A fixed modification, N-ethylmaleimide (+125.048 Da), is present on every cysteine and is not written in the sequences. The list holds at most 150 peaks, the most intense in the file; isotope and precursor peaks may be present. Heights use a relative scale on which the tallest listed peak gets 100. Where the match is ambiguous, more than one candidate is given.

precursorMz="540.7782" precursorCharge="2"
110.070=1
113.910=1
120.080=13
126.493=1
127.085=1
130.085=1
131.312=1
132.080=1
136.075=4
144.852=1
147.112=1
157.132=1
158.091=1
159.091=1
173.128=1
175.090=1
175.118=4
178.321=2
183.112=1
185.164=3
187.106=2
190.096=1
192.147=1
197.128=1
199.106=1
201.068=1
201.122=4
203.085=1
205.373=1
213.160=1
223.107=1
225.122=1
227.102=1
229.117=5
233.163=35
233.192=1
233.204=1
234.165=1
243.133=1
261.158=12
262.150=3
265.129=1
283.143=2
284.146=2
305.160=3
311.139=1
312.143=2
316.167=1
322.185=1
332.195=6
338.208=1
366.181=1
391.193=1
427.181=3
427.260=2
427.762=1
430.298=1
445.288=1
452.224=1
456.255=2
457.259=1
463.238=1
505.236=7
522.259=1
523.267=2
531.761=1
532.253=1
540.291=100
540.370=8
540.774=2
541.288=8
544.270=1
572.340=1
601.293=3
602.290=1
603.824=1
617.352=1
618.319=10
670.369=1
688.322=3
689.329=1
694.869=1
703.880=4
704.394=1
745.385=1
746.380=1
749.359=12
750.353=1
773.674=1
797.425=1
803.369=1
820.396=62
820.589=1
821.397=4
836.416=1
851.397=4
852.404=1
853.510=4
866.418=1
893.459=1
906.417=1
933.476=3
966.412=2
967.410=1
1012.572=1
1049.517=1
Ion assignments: 820.396 -> y7+; 233.163 -> a2+; 120.080 -> immonium F; 261.158 -> b2+; 749.359 -> y6+; 618.319 -> y5+; 505.236 -> y4+; 332.195 -> b3+; 175.118 -> y1+; 821.397 -> y7+ iso1; 601.293 -> y5-NH3+; 262.150 -> y2+; 933.476 -> y8+; 540.774 -> parent++; 175.090 -> int AM-CO; 803.369 -> y7-NH3+; 316.167 -> int IAM; 463.238 -> b4+; 234.165 -> a2+ iso1; 391.193 -> y3+; 203.085 -> int AM; 158.091 -> y1-NH3+; 366.181 -> y6-H2O++
ID: FIAMLNESR 0.99
Modifications: none
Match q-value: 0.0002
Observed mass: 1079.542 Da
Order not shown by the fragments: none

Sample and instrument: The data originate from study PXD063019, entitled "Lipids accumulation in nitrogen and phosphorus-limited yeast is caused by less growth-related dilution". The study's record names Yarrowia lipolytica and Rhodotorula toruloides. Experimental condition: strain: IFO0880; material: cells; method: label-free data-dependent acquisition, Orbitrap Fusion Lumos. Digestion: trypsin. Tandem mass spectra were obtained by HCD.